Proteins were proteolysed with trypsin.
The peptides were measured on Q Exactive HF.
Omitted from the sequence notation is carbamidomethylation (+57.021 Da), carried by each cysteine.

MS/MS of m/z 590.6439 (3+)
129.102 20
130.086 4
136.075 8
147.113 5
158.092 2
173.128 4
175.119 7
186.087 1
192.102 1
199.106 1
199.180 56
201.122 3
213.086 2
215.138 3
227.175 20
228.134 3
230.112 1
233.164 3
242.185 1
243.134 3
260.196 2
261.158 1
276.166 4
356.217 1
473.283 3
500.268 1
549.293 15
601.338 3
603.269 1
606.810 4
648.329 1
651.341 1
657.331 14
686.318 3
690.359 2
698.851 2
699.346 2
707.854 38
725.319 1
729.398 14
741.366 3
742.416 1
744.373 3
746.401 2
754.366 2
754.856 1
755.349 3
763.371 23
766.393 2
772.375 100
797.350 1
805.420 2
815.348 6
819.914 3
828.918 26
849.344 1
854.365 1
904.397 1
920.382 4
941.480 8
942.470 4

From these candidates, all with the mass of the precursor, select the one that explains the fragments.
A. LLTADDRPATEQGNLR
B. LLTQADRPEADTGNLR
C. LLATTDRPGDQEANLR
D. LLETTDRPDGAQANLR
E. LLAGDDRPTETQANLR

LLETTDRPDGAQANLR, listed as D. A count of matched b and y ions gives 4 for A, 4 for B, 5 for C, 13 for D and 6 for E.

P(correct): 0.99
Peaks accounted for: y1 +R at 175.12; y4 +ANL at 473.28; y5 +Q at 601.34; y7 +GA at 729.40; y9 +PD at 941.48; y10^2+ +R at 549.29; y11^2+ +D at 606.81; y12^2+ +T at 657.33; y13^2+ +T at 707.85; y14^2+ +E at 772.38; y15^2+ +L at 828.92; b2 +LL at 227.18; b3 +E at 356.22; y1-NH3 at 158.09; y12-H2O^2+ at 648.33; y13-H2O^2+ at 698.85; y13-NH3^2+ at 699.35; y14-H2O^2+ at 763.37; y15-H2O^2+ at 819.91; a2 at 199.18; int AN at 186.09; int PD at 213.09; int LE-CO at 215.14; int NL at 228.13; int LE at 243.13